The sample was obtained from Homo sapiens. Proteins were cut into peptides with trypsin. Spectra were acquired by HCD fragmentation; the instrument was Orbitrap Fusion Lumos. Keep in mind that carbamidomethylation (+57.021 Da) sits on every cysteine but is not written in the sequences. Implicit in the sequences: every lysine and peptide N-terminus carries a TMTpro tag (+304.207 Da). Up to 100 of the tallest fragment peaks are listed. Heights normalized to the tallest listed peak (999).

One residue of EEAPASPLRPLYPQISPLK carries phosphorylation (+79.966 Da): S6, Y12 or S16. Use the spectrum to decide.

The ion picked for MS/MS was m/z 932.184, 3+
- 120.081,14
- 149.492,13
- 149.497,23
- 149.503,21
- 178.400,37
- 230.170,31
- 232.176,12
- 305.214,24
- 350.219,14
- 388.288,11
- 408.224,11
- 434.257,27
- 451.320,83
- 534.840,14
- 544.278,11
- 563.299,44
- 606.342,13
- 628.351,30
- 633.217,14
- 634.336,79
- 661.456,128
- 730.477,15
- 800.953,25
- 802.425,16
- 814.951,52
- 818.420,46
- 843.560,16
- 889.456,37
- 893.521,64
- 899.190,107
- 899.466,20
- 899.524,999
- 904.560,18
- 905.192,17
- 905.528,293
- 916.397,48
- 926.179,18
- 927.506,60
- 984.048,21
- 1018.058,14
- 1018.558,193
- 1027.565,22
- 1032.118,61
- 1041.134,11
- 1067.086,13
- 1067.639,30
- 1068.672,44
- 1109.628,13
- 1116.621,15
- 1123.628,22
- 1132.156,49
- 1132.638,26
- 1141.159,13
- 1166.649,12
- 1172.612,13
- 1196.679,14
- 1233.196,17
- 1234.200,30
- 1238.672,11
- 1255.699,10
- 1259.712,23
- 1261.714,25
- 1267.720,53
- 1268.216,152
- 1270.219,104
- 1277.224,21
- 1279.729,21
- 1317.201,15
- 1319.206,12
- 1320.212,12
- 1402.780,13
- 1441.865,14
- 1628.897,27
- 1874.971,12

S16 carries the modification: EEAPASPLRPLYPQIS(+79.97)PLK. The observation of b(12)++ at 814.951, b(14)++ at 927.506 and b(12) at 1628.897 is consistent with S16 and inconsistent with Y12. For b(12)++ at 814.951, b(6) at 889.456 and b(14)++ at 927.506, S16 gives a match and placement on S6 gives none.

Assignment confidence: 0.99
Explained peaks:
  305.214 cleaved tag
  434.257 b(1)
  451.320 y(1)
  534.840 y(7)-H3PO4++
  563.299 b(2)
  606.342 a(3)
  628.351 b(9)++
  634.336 b(3)
  661.456 y(3)
  730.477 y(4)-H3PO4
  802.425 b(5)
  814.951 b(12)++
  843.560 y(5)-H3PO4
  889.456 b(6)
  899.524 precursor-H3PO4+++
  904.560 y(13)-H3PO4++
  926.179 precursor-H2O+++
  927.506 b(14)++
  984.048 b(15)++
  1018.558 b(16)-H3PO4++
  1032.118 y(16)-H3PO4++
  1067.086 b(17)-H3PO4++
  1067.639 y(17)-H3PO4++
  1068.672 y(7)-H3PO4
  1116.621 y(17)++
  1123.628 b(18)-H3PO4++
  1132.156 y(18)-H3PO4++
  1166.649 y(7)
  1172.612 b(18)++
  1238.672 b(9)-NH3
  1255.699 b(9)
  1441.865 y(10)-H3PO4
  1628.897 b(12)